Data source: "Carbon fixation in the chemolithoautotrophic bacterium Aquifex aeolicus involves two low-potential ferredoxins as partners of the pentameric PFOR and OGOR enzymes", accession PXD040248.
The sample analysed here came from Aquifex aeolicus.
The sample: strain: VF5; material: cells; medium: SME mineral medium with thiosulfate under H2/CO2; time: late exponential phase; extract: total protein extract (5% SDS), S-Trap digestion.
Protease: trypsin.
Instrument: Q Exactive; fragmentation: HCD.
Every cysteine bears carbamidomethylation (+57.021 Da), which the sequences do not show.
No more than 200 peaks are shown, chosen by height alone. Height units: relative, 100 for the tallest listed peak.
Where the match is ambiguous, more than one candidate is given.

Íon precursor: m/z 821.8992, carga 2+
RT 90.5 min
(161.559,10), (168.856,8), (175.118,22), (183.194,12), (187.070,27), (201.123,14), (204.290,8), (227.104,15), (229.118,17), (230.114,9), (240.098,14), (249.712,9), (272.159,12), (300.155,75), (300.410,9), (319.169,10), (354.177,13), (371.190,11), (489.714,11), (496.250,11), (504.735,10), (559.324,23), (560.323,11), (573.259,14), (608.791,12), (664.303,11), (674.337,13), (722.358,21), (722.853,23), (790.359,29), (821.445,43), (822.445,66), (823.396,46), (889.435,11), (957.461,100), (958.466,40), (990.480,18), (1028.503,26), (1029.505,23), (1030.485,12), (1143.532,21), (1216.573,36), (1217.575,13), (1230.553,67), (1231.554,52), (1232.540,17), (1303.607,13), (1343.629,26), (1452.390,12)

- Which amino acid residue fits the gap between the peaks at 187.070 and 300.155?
  Difference 113.085, in line with leucine or isoleucine (L/I) (residue mass 113.084).

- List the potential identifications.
  GEIISDAPDADGEVVR
Est. probability: 99%

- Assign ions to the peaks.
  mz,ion
175.118,y1
187.070,b2
201.123,internal-IS
229.118,internal-EV
272.159,a3
300.155,b3
559.324,y5
560.323,y5+i
674.337,y6
957.461,y9
958.466,y9+i
1028.503,y10
1029.505,y10+i
1143.532,y11
1230.553,y12
1231.554,y12+i
1343.629,y13